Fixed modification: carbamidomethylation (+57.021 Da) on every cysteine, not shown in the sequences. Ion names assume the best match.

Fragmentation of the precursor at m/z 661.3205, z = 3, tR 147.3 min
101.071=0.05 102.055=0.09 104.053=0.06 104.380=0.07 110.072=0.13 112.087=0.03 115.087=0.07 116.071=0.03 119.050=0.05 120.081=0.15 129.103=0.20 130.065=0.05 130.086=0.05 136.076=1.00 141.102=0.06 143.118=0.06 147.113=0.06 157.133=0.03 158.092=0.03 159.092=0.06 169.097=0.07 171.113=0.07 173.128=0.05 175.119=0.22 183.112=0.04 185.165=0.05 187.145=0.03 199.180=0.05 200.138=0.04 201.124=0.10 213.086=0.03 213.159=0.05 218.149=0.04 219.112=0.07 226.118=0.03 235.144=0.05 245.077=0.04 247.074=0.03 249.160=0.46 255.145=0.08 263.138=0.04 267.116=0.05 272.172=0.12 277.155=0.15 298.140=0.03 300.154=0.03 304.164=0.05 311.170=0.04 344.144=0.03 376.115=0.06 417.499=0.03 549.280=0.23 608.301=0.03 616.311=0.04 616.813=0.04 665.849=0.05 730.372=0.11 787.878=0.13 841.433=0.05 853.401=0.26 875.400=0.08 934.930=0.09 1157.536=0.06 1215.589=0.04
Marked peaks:
y1	175.119
y2	272.172
y4	549.280
y7	875.400
y10++	616.311
y11++	665.849
y12++	730.372
y13++	787.878
y14++	853.401
y15++	934.930
b2	277.155
y1-NH3	158.092
y2-NH3	255.145
a2	249.160
internal SL-CO	173.128
internal SL-H2O	183.112
internal SL	201.124
internal DE	245.077
internal MD	247.074
internal DEV	344.144
internal MDE	376.115
immonium E	102.055
immonium M	104.053
immonium R-NH3	112.087
immonium Y	136.076
y10++ M+1	616.813
Top hit: LYMDEVSLRPNDNYPR
Estimated probability: 99%
Modified residues: none | Chemical formula: C86H132N24O28S | Calculated monoisotopic mass: 1980.9364 Da | Matched intensity: 63% | Species: Bordetella bronchiseptica | Measured neutral mass: 1980.940 Da | Residues the ladder does not order: S7-R9, P10-D12, N13-Y14

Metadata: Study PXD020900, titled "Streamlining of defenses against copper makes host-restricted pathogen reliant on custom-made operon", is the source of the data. The sample derives from Bordetella bronchiseptica. The sample: material: cells; medium: Stainer-Scholte medium. The proteins underwent trypsin digestion. Instrument of acquisition: Q Exactive.